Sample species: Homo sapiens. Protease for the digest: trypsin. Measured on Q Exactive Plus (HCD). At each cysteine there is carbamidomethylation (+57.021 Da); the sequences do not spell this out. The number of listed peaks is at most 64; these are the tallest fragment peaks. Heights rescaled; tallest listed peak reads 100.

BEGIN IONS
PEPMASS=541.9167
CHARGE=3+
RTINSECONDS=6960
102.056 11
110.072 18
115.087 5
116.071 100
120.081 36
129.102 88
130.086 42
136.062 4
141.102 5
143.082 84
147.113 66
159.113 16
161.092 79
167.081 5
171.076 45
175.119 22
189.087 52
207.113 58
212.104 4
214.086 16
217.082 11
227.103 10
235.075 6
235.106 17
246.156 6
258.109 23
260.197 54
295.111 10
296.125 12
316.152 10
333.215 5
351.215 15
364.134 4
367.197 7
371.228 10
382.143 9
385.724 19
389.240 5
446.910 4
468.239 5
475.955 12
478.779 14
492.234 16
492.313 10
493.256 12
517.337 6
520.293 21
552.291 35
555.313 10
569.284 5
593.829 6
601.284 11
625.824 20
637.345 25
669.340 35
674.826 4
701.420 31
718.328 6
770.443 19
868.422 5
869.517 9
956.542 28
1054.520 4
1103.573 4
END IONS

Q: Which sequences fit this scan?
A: STSFM(ox)SVS(ph)PSKEIK
Confidence: firm, 99%
Other possibilities: n/a

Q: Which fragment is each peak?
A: 129.102 [y1-H2O]; 161.092 [a2]; 147.113 [y1]; 207.113 [internal-SF-CO]; 260.197 [y2]; 189.087 [b2]; 171.076 [b2-H2O]; 130.086 [y1-NH3]; 120.081 [imm F]; 552.291 [y10-H3PO4(2+)]; 669.340 [y12-H3PO4(2+)]; 701.420 [y6]; 956.542 [y9-H3PO4]; 258.109 [b3-H2O]; 625.824 [y11-H3PO4(2+)]; 770.443 [y7-H3PO4]; 385.724 [y7-H3PO4(2+)]; 235.106 [internal-SF]; 351.215 [y6(2+)]; 478.779 [y9-H3PO4(2+)]; 601.284 [y10(2+)]; 102.056 [imm E]; 371.228 [y3-H2O]; 555.313 [internal-PSKEI]; 295.111 [internal-FM(ox)]; 869.517 [y8-H3PO4]; 382.143 [internal-SFM(ox)]; 718.328 [y12(2+)]; 517.337 [y4]; 235.075 [internal-M(ox)S]; 389.240 [y3]; 569.284 [y10-CH4SO(2+)]; 868.422 [y7]; 364.134 [internal-SFM(ox)-H2O]; 674.826 [y11(2+)]; 1054.520 [y9]; 1103.573 [y10-H3PO4]

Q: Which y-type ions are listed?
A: y1, y2, y3, y4, y6, y7, y9, y10, y11 and y12.

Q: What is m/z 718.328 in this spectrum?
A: What appears at m/z 718.328 is y12(2+), namely the last 12 residues (SFMSVSPSKEIK), charge 2+.

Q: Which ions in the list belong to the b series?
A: b2.